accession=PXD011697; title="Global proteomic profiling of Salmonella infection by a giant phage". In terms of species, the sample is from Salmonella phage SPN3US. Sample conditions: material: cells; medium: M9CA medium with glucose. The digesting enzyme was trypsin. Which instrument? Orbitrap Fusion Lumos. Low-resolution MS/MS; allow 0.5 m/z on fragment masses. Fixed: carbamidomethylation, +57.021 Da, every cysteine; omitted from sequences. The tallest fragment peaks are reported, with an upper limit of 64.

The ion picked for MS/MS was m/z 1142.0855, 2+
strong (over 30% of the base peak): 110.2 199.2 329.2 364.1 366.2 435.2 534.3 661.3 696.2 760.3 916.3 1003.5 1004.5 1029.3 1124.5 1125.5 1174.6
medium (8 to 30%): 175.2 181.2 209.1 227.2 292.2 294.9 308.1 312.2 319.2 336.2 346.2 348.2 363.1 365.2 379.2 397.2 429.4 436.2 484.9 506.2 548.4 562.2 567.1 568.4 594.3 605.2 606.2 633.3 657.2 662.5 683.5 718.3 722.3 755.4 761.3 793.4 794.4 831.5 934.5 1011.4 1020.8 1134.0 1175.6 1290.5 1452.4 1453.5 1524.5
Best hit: LLPEHAVAYDGNPLAQQHGPR
Estimated probability: 0.99
Modified residues: none
Calculated monoisotopic mass: 2282.1556 Da
Share of listed intensity explained: 43%
Bond coverage: 12 of 20
Observed mass: 2282.156 Da
Order not fixed by the main ion series: P3-E4, H5-A6, Y9-D10, G11-N12, P13-L14, Q17-H18, G19-P20
Ion assignments:
m/z 1029.3: y19^2
m/z 435.2: b4-18
m/z 661.3: b6
m/z 916.3: y17^2
m/z 329.2: y3
m/z 1003.5: y9
m/z 110.2: imm. H
m/z 1174.6: y11
m/z 199.2: a2
m/z 760.3: b7
m/z 175.2: y1
m/z 1175.6: y11 iso1
m/z 209.1: b2-18
m/z 722.3: y6
m/z 831.5: b8
m/z 662.5: b6 iso1
m/z 227.2: b2
m/z 436.2: b4-18 iso1
m/z 633.3: a6
m/z 761.3: b7 iso1
m/z 594.3: y5
m/z 562.2: a5
m/z 793.4: y7
m/z 312.2: y3-17